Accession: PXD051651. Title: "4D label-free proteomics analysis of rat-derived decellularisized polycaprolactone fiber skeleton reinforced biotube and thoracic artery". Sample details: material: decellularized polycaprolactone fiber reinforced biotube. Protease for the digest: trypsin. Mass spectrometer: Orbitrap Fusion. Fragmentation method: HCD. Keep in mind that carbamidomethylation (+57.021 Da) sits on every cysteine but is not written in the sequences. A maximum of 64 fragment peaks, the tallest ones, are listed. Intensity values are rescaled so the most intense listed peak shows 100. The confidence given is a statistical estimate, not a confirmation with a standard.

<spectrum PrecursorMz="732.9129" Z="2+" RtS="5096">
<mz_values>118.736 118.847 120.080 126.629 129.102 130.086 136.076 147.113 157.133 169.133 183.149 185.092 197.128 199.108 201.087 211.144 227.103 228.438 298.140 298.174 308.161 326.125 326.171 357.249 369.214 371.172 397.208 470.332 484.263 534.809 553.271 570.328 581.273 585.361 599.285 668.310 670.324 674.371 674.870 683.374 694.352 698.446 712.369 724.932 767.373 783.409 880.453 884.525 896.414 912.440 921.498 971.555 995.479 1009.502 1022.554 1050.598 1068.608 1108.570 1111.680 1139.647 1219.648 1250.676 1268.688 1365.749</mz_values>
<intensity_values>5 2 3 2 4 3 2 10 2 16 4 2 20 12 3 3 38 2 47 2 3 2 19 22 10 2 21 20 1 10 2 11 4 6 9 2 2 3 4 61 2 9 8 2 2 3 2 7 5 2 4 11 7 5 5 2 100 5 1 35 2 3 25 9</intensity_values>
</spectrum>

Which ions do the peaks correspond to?
129.10 → y1-H2O
130.09 → y1-NH3
147.11 → y1
169.13 → a2
183.15 → internal LP-CO
185.09 → internal PS
197.13 → b2
199.11 → internal PE-CO
201.09 → internal EA
211.14 → internal LP
227.10 → internal PE
298.14 → internal PEA
298.17 → a3
308.16 → b3-H2O
326.17 → b3
357.25 → y3
369.21 → a4
371.17 → internal PSW
397.21 → b4
470.33 → y4
534.81 → y9²⁺
570.33 → y10²⁺
585.36 → y5
599.29 → internal PSWLD
674.37 → y12-H2O²⁺
674.87 → y12-H2O²⁺ iso1
683.37 → y12²⁺
698.45 → y6
712.37 → internal PSWLDL
767.37 → b7
880.45 → b8
884.53 → y7
971.56 → y8
995.48 → b9
1050.60 → y9-H2O
1068.61 → y9
1108.57 → b10
1139.65 → y10
1250.68 → y11-H2O
1268.69 → y11
1365.75 → y12

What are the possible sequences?
VPEAPSWLDLPIK
Probability: 90%

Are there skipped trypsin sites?
Zero missed sites.

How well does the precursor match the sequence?
The m/z calculates to 732.9085, so the error is +6.0 ppm.

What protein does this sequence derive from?
Antigen-presenting glycoprotein CD1d (Cd1d, Q63493), residues 153 to 165 (shared; other genes: 1).

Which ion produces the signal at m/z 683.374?
m/z 683.374 is identified as y12²⁺, representing the last 12 residues (PEAPSWLDLPIK), charge 2+.